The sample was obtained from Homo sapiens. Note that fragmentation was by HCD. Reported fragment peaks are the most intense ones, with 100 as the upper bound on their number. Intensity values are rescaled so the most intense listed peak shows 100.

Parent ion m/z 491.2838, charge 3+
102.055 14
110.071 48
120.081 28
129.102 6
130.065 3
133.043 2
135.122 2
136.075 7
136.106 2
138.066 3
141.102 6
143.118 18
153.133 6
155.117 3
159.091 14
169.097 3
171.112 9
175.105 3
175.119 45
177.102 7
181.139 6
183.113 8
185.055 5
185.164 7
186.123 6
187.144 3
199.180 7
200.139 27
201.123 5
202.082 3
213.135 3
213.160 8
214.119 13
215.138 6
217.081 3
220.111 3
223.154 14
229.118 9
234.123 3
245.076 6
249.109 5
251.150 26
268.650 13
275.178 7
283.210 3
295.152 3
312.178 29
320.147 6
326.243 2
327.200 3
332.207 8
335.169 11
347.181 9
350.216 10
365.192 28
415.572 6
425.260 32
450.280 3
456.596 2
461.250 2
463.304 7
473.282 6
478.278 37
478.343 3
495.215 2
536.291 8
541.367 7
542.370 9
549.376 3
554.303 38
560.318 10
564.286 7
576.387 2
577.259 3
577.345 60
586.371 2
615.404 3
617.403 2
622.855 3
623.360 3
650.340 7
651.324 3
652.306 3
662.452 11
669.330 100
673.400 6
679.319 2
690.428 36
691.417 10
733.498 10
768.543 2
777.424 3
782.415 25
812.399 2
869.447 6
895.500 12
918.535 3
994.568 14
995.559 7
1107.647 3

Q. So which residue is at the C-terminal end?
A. Arginine, i.e. R.

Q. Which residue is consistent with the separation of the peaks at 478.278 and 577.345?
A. The residue mass of valine (V) is 99.068, which matches the gap of 99.067.

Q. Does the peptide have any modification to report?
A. None to report.

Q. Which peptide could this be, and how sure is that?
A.
1) NLHLVLIDELHR, 99%

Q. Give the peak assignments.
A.
175.12  y1
312.18  y2
425.26  y3
213.14  y3++
554.30  y4
669.33  y5
335.17  y5++
782.42  y6
895.50  y7
994.57  y8
1107.65  y9
622.86  y10++
415.57  y10+++
365.19  b3
478.28  b4
577.35  b5
690.43  b6
918.54  b8
295.15  y2-NH3
536.29  y4-H2O
268.65  y4-H2O++
651.32  y5-H2O
652.31  y5-NH3
347.18  b3-H2O
461.25  b4-NH3
560.32  b5-NH3
673.40  b6-NH3
200.14  a2
450.28  a4
185.16  internal-LV-CO
201.12  internal-ID-CO
213.16  internal-LV
217.08  internal-DE-CO
223.15  internal-LH-CO
229.12  internal-ID
245.08  internal-DE
251.15  internal-LH
326.24  internal-LVL
350.22  internal-HLV
463.30  internal-LHLV
495.22  internal-DELH
102.06  Imm-E
110.07  Imm-H
623.36  y10++ M+1